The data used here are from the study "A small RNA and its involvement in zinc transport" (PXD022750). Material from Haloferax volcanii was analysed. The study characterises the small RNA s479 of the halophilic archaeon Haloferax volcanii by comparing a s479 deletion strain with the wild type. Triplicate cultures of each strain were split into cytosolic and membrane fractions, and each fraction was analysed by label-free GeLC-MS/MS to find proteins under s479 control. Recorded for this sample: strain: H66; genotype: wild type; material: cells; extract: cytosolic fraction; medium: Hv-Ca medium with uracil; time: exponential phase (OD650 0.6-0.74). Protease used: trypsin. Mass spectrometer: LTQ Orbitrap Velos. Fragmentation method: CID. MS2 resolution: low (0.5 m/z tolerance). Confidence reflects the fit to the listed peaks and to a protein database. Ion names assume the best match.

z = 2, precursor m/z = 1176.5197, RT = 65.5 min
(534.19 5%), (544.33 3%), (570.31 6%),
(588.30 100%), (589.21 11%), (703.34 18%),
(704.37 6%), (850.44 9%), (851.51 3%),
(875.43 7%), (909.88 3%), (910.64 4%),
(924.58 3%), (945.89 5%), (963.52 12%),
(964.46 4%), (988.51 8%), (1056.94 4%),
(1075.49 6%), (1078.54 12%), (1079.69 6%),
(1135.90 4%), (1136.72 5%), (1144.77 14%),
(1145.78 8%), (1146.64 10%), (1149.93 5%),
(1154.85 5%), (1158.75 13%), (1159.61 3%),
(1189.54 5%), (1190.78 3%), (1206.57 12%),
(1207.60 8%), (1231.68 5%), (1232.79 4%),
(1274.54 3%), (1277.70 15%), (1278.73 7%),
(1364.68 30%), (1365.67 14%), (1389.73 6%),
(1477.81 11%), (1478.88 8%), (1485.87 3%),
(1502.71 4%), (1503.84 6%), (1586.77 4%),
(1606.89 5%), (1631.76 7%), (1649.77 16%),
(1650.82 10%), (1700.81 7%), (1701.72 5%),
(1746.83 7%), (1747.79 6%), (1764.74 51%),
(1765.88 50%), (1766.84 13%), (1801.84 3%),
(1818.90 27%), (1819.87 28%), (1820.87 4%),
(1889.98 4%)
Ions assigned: 534.19: b5, 570.31: y6-H2O, 588.30: y6, 589.21: y6 13C, 703.34: y7, 704.37: y7 13C, 850.44: y8, 851.51: y8 13C, 875.43: b8, 909.88: y17^2, 963.52: y9, 964.46: y9 13C, 988.51: b9, 1075.49: b10, 1078.54: y10, 1079.69: y10 13C, 1146.64: b11, 1189.54: y11-NH3, 1206.57: y11, 1207.60: y11 13C, 1274.54: b12, 1277.70: y12, 1278.73: y12 13C, 1364.68: y13, 1365.67: y13 13C, 1389.73: b13, 1477.81: y14, 1478.88: y14 13C, 1502.71: b14, 1606.89: y15, 1631.76: b15-H2O, 1649.77: b15, 1650.82: b15 13C, 1746.83: b16-H2O, 1764.74: b16, 1765.88: b16 13C, 1801.84: y17-NH3, 1818.90: y17, 1819.87: y17 13C, 1889.98: y18
Best match: M[+15.9949]GEEAPDELSAQDLFDPGTTGR (confident, 99%)
Molecular formula: C97H150N26O40S
Theoretical neutral mass: 2351.0223 Da
Share of listed intensity explained: 80%
Cleavages seen: 12 of 21
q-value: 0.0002
Precursor neutral mass: 2351.025 Da
Residues the ladder does not order: M1-E4, P6-D7, P17-R22